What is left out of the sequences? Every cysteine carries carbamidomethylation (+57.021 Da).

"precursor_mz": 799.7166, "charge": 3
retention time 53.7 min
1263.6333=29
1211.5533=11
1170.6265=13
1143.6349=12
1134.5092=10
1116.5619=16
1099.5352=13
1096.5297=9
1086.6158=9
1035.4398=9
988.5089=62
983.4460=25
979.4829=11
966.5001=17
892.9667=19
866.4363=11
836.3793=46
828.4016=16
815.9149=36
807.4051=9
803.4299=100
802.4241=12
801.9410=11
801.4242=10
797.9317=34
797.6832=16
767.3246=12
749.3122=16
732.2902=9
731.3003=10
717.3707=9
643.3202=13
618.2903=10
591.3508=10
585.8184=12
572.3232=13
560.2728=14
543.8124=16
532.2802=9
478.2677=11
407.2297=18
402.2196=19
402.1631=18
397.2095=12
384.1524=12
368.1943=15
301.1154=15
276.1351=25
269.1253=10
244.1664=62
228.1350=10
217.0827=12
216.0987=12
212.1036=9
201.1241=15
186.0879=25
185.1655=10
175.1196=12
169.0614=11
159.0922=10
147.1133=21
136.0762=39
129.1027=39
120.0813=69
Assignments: 147.1133 y1+ +K, 244.1664 y2+ +P, 407.2297 y3+ +Y, 478.2677 y4+ +A, 591.3508 y5+ +I, 803.4299 y7+ +PD, 402.2196 y7++, 988.5089 y9+ +GQ, 1116.5619 y10+ +Q, 1263.6333 y11+ +F, 815.9149 y15++, 866.4363 y16++ +T, 186.0879 b2+ +AN, 301.1154 b3+ +D, 402.1631 b4+ +T, 767.3246 b7+ +YTT, 1035.4398 b10+ +PNG, 1134.5092 b11+ +V, 129.1027 y1-H2O+, 1099.5352 y10-NH3+, 807.4051 y15-NH3++, 169.0614 b2-NH3+, 384.1524 b4-H2O+, 749.3122 b7-H2O+, 212.1036 internal PN, 217.0827 internal DT, 269.1253 internal PNG, 276.1351 internal FQ, 368.1943 internal PNGV, 397.2095 internal PDIA, 560.2728 internal PDIAY, 643.3202 internal PNGVFQ, 120.0813 imm. F, 136.0762 imm. Y
Hits:
* ANDTYTTPNGVFQGQPDIAYPK, probability 99%
Molecular formula: C107H157N27O36 | Theoretical neutral mass: 2396.1285 Da | Precursor error: -0.2 ppm | Precursor neutral mass: 2396.128 Da

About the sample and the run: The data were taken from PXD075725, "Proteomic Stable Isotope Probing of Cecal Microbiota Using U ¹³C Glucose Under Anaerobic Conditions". Sample details: organism: mouse cecal microbiota; treatment: 100% U-13C glucose labelling; medium: deoxygenated M9 medium with 0.3 g/L sodium thioglycolate; setting: anaerobic incubation. Digestion was done with trypsin. Instrument: Orbitrap Fusion Lumos, HCD.